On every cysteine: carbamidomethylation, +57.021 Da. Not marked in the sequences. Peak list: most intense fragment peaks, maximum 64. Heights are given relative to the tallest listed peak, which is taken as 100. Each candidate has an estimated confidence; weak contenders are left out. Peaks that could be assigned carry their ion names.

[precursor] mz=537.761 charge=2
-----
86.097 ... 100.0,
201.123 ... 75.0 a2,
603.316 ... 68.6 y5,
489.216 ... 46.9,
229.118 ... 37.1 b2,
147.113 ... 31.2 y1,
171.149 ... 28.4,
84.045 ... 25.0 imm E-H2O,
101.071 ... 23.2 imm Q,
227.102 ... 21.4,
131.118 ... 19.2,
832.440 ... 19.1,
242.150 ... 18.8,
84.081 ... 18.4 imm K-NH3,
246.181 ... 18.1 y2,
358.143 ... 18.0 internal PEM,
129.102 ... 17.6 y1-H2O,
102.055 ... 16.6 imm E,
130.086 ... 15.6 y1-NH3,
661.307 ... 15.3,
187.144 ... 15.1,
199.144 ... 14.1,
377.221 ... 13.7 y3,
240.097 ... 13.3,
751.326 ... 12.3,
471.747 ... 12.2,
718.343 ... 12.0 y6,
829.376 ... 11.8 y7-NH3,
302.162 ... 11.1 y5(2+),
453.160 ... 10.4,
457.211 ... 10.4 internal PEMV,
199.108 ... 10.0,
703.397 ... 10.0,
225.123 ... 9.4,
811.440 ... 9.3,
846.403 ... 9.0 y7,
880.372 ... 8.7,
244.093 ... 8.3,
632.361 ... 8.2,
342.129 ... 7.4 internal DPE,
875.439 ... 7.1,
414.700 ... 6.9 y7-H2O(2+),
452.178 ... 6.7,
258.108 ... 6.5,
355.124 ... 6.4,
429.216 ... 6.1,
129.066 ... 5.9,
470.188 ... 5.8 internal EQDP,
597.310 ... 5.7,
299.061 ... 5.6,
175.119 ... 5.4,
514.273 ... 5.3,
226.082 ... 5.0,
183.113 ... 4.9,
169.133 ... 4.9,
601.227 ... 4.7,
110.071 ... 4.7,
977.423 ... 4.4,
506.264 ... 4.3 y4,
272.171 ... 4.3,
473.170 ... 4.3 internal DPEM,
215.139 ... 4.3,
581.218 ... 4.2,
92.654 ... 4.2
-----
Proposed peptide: VEQDPEMVK
Reliability: high
Close rivals: none found
Modified residues: none
Theoretical neutral mass: 1073.5063 Da
Share of listed intensity explained: 47%
Bond coverage: 7 of 8
Protein: Envoplakin a (evpla, A0A671YGU6)
Position in protein: 1055-1063
Organism: Sparus aurata

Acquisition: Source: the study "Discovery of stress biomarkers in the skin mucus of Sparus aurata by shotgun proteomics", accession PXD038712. This sample is of Sparus aurata origin. Conditions of this sample: material: skin mucus; treatment: hypoxia. Proteolysis: trypsin. Data were collected on Q Exactive.